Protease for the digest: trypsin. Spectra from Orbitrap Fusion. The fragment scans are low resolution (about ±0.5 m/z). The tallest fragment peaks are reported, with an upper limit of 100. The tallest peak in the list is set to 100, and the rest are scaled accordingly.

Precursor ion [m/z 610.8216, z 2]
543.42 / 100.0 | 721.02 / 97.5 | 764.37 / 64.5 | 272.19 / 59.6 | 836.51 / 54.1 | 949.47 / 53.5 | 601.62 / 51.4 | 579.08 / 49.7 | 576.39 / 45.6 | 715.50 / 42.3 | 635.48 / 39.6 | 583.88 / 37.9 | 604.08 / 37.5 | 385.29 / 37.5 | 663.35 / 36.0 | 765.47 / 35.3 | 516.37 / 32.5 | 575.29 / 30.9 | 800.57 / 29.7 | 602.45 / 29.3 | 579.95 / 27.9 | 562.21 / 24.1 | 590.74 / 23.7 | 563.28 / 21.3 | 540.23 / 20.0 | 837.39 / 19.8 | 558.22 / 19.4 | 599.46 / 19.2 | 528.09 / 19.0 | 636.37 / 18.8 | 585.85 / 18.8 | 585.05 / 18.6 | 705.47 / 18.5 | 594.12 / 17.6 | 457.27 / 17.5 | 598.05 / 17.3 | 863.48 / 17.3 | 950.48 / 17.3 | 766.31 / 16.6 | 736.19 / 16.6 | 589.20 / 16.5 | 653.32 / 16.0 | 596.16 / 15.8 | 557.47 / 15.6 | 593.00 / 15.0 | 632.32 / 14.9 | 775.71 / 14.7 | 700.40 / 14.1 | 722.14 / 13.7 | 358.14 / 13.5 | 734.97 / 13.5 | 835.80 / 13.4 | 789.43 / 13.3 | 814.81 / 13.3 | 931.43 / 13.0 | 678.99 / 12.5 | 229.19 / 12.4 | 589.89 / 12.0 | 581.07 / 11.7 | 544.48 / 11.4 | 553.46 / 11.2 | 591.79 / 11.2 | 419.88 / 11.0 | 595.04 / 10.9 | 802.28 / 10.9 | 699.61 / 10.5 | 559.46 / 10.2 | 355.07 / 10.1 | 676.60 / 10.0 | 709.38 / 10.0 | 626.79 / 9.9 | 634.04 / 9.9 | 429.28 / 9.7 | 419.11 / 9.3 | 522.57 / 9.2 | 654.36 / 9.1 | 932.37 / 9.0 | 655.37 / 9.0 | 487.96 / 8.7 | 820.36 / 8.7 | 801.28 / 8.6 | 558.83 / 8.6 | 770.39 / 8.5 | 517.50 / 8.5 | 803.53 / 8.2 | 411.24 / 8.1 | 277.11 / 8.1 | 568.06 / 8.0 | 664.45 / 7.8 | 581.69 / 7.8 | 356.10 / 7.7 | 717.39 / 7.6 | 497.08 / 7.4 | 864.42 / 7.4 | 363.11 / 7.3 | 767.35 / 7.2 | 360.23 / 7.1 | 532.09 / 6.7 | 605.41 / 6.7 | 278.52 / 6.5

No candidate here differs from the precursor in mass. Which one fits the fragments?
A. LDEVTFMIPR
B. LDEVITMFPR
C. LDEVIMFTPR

Best fit: A
Matched b and y ions: 14 for A, 10 for B and 8 for C.

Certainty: very strong
Assigned peaks: 229.19 = b2, 272.19 = y2, 358.14 = b3, 385.29 = y3, 429.28 = a4, 457.27 = b4, 516.37 = y4, 517.50 = y4 M+1, 558.22 = b5, 601.62 = p-H2O^2+, 663.35 = y5, 664.45 = y5 M+1, 764.37 = y6, 765.47 = y6 M+1, 836.51 = b7, 837.39 = b7 M+1, 863.48 = y7, 864.42 = y7 M+1, 931.43 = b8-H2O, 932.37 = b8-H2O M+1, 949.47 = b8, 950.48 = b8 M+1